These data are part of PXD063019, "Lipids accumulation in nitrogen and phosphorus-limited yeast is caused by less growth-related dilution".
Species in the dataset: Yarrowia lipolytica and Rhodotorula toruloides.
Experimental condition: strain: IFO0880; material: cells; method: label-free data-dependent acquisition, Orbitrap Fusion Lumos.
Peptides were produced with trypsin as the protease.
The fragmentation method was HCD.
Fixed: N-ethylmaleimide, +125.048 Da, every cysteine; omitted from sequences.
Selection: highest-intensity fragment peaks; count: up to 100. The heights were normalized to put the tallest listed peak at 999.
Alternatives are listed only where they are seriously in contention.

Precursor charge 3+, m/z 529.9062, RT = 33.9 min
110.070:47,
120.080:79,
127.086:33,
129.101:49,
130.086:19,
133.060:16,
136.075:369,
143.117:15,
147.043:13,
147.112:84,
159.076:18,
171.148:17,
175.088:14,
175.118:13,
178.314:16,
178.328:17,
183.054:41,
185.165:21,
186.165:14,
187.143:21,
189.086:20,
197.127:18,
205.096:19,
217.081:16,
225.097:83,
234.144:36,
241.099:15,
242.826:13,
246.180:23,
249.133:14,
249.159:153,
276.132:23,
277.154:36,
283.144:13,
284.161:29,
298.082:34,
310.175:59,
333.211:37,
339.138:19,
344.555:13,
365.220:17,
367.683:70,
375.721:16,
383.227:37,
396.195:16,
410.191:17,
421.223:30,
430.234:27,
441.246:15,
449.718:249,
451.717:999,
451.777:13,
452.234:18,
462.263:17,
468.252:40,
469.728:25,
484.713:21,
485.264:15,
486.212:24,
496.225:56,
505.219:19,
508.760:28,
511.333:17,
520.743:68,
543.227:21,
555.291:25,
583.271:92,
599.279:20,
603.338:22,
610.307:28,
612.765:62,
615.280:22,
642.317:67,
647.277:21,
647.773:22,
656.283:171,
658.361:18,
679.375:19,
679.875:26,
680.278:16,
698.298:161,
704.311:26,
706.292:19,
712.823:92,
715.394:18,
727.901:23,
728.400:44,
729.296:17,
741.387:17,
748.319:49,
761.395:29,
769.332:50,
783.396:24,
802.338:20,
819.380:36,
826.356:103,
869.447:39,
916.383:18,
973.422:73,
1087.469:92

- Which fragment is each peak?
  147.112 (y1 +K) | 310.175 (y2 +Y) | 583.271 (y5 +GSQ[+0.9840]) | 698.298 (y6 +D) | 769.332 (y7 +A) | 826.356 (y8 +G) | 973.422 (y9 +F) | 1087.469 (y10 +N) | 612.765 (y11^2 +H) | 656.283 (y12^2 +S) | 712.823 (y13^2 +L) | 277.154 (b2 +YL) | 615.280 (b5 +SHN) | 819.380 (b7 +FG) | 410.191 (b7^2) | 129.101 (y1-H2O) | 130.086 (y1-NH3) | 647.277 (y12-H2O^2) | 647.773 (y12-NH3^2) | 704.311 (y13-NH3^2) | 249.159 (a2) | 276.132 (int(FGA)) | 339.138 (int(SHN)) | 486.212 (int(SHNF)) | 110.070 (immonium H) | 120.080 (immonium F) | 136.075 (immonium Y)

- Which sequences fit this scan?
  1) YLSHNFGADGSQ[+0.9840]YK [strong, 95%]

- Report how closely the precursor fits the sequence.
  theoretical_mz=529.9073; error=-2.1 ppm.

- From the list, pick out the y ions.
  y1, y2, y5, y6, y7, y8, y9, y10, y11, y12 and y13.

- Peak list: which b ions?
  b2, b5 and b7.

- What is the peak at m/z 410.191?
  The ion b7^2 gives the peak at m/z 410.191; it corresponds to the first 7 residues (YLSHNFG), charge 2+.